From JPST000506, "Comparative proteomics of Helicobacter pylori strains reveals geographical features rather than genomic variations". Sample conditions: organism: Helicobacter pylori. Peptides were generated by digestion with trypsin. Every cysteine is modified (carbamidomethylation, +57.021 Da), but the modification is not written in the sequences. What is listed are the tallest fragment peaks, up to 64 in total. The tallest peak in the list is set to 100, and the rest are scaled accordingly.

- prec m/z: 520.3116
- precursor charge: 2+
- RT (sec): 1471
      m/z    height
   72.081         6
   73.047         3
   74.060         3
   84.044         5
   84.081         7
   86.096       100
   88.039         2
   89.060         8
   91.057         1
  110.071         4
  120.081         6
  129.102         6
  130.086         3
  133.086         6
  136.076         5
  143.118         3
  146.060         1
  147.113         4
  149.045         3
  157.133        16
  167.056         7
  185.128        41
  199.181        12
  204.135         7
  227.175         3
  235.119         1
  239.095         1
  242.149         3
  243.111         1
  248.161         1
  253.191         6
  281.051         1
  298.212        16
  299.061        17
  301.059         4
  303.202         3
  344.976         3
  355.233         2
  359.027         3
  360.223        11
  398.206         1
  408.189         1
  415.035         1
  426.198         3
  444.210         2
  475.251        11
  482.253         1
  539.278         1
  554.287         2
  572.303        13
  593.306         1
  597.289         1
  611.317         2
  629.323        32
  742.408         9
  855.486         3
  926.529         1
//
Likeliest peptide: IALIGPN[Deamidated]GVGK
Assignment confidence: 0.99
PTMs: deamidation on N7; Chemical formula: C47H82N12O14; Observed mass: 1038.609 Da
Ions assigned: 72.081 immonium V, 84.081 immonium K-NH3, 86.096 immonium L/I, 129.102 y1-H2O, 130.086 y1-NH3, 147.113 y1, 157.133 a2, 185.128 b2, 199.181 internal-LI-CO, 204.135 y2, 227.175 internal-LI, 298.212 b3, 303.202 y3, 355.233 internal-ALIG, 360.223 y4, 426.198 internal-PN[Deamidated]GVG, 475.251 y5, 572.303 y6, 629.323 y7, 742.408 y8, 855.486 y9, 926.529 y10